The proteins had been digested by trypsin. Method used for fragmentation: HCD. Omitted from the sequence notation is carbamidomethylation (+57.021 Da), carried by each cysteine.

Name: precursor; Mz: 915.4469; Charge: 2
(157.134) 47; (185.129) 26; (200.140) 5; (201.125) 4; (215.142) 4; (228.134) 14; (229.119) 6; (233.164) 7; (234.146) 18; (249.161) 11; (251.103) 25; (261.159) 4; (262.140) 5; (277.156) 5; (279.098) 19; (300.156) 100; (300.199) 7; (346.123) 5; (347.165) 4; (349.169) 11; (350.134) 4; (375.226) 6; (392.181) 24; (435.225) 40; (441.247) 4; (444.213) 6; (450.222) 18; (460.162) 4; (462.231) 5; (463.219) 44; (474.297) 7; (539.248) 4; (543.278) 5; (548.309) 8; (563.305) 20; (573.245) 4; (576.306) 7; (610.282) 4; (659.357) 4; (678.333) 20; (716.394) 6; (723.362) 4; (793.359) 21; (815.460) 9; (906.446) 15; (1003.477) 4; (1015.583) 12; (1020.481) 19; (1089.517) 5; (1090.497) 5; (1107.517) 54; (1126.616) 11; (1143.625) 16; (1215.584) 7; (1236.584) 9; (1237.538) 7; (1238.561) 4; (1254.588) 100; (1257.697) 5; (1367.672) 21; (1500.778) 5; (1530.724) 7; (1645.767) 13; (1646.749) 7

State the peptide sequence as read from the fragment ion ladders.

The precursor's neutral mass is 1828.879 Da, given m/z 915.4469 and charge 2+.

The y series is read from the C-terminus and starts from water plus a proton (19.018):
y2 234.146: +215.128 = a gap that may be K + S (this step gives no order)
y3 349.169: +115.023 = D
y4 450.222: +101.053 = T
y5 563.305: +113.083 = L/I
y6 678.333: +115.028 = D
y7 793.359: +115.026 = D
y8 906.446: +113.087 = L/I
y9 1020.481: +114.035 = N
y10 1107.517: +87.036 = S
y11 1254.588: +147.071 = F
y12 1367.672: +113.084 = L/I
y13 1530.724: +163.052 = Y
y14 1645.767: +115.043 = D
Difference between MH+ and the last y ion: 184.12 = a gap that may be A + L/I (this step gives no order)

b ions read from the N-terminal end; the starting point is a proton (1.007):
b2 185.129: +184.122 = a gap that may be A + L/I (this step gives no order)
b3 300.156: +115.027 = D
b4 463.219: +163.063 = Y
b5 576.306: +113.087 = L/I
b6 723.362: +147.056 = F

So far the sequence reads {184.122}DYLFSNLDDLTD{215.128}, with masses in place of the unread parts. Read L as L or I.

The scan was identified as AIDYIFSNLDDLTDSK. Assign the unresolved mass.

AI weighs 184.121, for the gap of 184.122.
SK weighs 215.127, for the gap of 215.128.
Peptide mass: 1828.873 Da (calculated).

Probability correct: 0.99
Ions assigned: 300.16 -> b3, 1254.59 -> y11, 1107.52 -> y10, 157.13 -> a2, 463.22 -> b4, 435.23 -> a4, 185.13 -> b2, 251.10 -> DY-CO internal, 392.18 -> IDY internal, 1367.67 -> y12, 793.36 -> y7, 563.31 -> y5, 678.33 -> y6, 279.10 -> DY internal, 1020.48 -> y9, 450.22 -> y4, 234.15 -> y2, 906.45 -> y8, 1645.77 -> y14, 349.17 -> y3, 249.16 -> YI-CO internal, 1236.58 -> y11-H2O, 548.31 -> a5, 576.31 -> b5, 1530.72 -> y13, 233.16 -> IF-CO internal, 229.12 -> ID internal, 1089.52 -> y10-H2O, 277.16 -> YI internal, 1090.50 -> y10-NH3, 539.25 -> DYIF internal, 261.16 -> IF internal, 215.14 -> LT internal, 201.13 -> ID-CO internal, 723.36 -> b6
Likely also present: LNTDEIQTVVNQVIDK (2+), giving 228.13 -> b2, 262.14 -> y2, 375.23 -> y3, 444.21 -> b4, 474.30 -> y4, 716.39 -> y6, 815.46 -> y7, 1015.58 -> y9